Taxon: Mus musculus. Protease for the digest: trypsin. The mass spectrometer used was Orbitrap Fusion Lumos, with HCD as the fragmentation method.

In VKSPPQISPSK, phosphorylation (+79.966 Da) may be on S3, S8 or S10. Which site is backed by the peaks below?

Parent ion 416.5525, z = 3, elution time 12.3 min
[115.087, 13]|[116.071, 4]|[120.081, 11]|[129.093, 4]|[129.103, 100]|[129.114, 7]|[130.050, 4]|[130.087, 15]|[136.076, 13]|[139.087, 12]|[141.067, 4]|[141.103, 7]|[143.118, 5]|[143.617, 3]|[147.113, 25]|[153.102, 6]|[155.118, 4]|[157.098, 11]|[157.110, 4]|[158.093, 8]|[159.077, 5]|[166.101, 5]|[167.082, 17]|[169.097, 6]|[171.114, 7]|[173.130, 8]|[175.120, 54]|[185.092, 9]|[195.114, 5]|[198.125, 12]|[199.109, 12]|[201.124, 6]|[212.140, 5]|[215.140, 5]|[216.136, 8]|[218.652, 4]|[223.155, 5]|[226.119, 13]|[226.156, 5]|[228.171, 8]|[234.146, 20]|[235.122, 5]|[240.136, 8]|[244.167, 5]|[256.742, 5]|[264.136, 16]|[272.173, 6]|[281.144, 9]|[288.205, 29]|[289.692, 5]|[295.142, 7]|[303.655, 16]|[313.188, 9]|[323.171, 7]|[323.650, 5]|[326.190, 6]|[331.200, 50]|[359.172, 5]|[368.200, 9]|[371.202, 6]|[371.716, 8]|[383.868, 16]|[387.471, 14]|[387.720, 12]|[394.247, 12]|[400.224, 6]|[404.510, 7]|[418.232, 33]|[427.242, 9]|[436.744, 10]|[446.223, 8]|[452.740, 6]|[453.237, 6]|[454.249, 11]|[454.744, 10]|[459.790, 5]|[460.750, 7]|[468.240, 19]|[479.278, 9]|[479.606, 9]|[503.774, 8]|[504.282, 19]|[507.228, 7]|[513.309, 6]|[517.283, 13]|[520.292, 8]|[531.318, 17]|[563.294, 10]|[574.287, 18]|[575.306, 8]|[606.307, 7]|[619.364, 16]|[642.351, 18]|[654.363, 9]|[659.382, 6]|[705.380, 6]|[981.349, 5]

Take b_5(2+) at 295.142, y_8(2+) at 427.242 and y_5 at 531.318: this evidence fits S3 and not S8. The observation of y_2 at 234.146, y_3 at 331.200 and y_5 at 531.318 is consistent with S3 and inconsistent with S10. S3 carries the modification: VKS(ph)PPQISPSK.

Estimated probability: 0.99
Peak assignments: y_1 (147.113), y_2 (234.146), y_3 (331.200), y_3(2+) (166.101), y_4 (418.232), y_5 (531.318), y_6 (659.382), y_8(2+) (427.242), b_2 (228.171), b_5(2+) (295.142), b_6(2+) (359.172), y_1-H2O (129.103), y_1-NH3 (130.087), y_2-H2O (216.136), y_3-H2O (313.188), y_3-H2O(2+) (157.098), y_4-H2O (400.224), y_5-H2O (513.309), y_6-NH3 (642.351), b_4-H3PO4 (394.247), b_6-H3PO4 (619.364), int PPQ (323.171)